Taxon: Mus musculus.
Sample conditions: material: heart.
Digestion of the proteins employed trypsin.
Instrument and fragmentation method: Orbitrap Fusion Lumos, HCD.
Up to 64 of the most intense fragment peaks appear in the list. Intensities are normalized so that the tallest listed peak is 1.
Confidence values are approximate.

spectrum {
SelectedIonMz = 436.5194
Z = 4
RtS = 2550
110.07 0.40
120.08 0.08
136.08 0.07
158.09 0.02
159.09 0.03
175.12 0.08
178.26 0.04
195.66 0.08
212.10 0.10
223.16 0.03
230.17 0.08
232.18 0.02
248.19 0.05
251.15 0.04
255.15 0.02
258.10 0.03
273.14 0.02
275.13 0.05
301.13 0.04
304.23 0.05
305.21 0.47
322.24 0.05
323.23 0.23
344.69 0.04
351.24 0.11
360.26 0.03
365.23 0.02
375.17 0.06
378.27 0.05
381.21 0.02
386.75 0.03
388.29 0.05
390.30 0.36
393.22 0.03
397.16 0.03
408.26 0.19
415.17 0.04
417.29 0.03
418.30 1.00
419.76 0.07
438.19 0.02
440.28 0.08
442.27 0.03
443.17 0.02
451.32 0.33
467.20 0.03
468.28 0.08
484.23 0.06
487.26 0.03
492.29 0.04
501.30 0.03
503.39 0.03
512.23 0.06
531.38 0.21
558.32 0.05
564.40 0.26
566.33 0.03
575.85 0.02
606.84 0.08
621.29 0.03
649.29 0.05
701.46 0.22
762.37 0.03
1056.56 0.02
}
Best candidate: (+304.21)-ILPNYHHLK(+304.21) - very high
Mods: a TMTpro tag on the N-terminus and a TMTpro tag on K9; Precursor error: -0.2 ppm; Organism: Mus musculus; Order taken from the database: none
Fragment assignments: b1 at 418.30 | whole tag at 305.21 | immonium H at 110.07 | a1 at 390.30 | y1 at 451.32 | y2 at 564.40 | y3 at 701.46 | b2 at 531.38 | y3++ at 351.24 | internal PN at 212.10 | y7++ at 606.84 | immonium Y at 136.08 | y4++ at 419.76 | internal PNYH at 512.23 | internal PNY at 375.17 | internal HH at 275.13 | internal PNYHH at 649.29 | y6++ at 558.32 | internal NYH at 415.17 | internal YH at 301.13 | internal HL at 251.15 | internal HL-CO at 223.16 | internal PNYHHL at 762.37 | a2 at 503.39 | y5++ at 501.30 | internal YH-CO at 273.14 | internal YHH at 438.19